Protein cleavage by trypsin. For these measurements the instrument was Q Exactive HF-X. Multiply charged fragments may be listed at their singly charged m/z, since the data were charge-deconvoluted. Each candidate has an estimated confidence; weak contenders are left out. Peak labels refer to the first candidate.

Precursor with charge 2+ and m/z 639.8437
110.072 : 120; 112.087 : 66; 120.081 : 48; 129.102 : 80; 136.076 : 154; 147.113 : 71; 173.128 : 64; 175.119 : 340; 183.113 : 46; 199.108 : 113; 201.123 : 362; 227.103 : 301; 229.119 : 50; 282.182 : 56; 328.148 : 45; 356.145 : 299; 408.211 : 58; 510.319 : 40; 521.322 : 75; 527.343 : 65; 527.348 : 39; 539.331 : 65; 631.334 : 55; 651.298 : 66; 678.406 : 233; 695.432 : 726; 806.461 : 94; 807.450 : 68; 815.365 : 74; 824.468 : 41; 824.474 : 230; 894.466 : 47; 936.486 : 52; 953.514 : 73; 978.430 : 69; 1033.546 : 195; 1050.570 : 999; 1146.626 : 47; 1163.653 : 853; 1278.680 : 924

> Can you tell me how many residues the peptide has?
11 amino acid residues.

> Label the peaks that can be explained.
| m/z | ion |
|---|---|
| 175.119 | y1 |
| 527.343 | y4 |
| 695.432 | y6 |
| 824.474 | y7 |
| 953.514 | y8 |
| 1050.570 | y9 |
| 1163.653 | y10 |
| 229.119 | b2 |
| 510.319 | y4-NH3 |
| 678.406 | y6-NH3 |
| 806.461 | y7-H2O |
| 807.450 | y7-NH3 |
| 936.486 | y8-NH3 |
| 1033.546 | y9-NH3 |
| 1146.626 | y10-NH3 |
| 201.123 | a2 |
| 631.334 | precursor-NH3²⁺ |
| 1278.680 | precursor |
| 199.108 | internal PE-CO |
| 227.103 | internal PE |
| 356.145 | internal PEE |
| 521.322 | internal PAPVR |
| 112.087 | imm(R-NH3) |

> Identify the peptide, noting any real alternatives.
DLPEEPAPVRR
Match confidence: confident
Also possible: none close

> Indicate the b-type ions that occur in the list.
b2.